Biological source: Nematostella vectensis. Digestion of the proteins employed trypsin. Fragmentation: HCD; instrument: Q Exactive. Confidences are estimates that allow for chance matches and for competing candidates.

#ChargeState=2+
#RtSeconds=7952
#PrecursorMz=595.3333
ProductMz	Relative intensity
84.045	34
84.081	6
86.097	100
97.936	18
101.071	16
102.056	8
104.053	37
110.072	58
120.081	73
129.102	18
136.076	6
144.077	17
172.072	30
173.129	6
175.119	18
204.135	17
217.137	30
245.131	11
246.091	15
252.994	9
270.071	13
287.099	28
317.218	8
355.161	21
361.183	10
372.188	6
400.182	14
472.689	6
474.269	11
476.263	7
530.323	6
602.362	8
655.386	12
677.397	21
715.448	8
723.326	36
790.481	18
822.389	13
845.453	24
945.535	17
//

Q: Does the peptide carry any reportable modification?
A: Modified: yes (carbamylation on the N-terminus).

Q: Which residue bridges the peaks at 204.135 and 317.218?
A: The gap equals 113.083 and corresponds to leucine or isoleucine (L/I), which has a residue mass of 113.084.

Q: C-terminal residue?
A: The residue is lysine (K).

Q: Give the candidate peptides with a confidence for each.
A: [Carbamyl]-QDIIFNVIGK
How sure: fairly confident

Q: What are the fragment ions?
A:
84.045: imm. Q-NH3
84.081: imm. K-NH3
86.097: imm. L/I
101.071: imm. Q
120.081: imm. F
129.102: y1-H2O
144.077: a1
172.072: b1
204.135: y2
270.071: b2-NH3
287.099: b2
317.218: y3
372.188: a3
400.182: b3
474.269: internal IFNV
677.397: y6
790.481: y7

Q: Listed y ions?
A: y2, y3, y6 and y7.

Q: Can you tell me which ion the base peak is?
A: The ion at m/z 86.097 is imm. L/I, corresponding to the immonium ion of leucine or isoleucine.

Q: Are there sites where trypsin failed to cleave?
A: Missed sites: 0.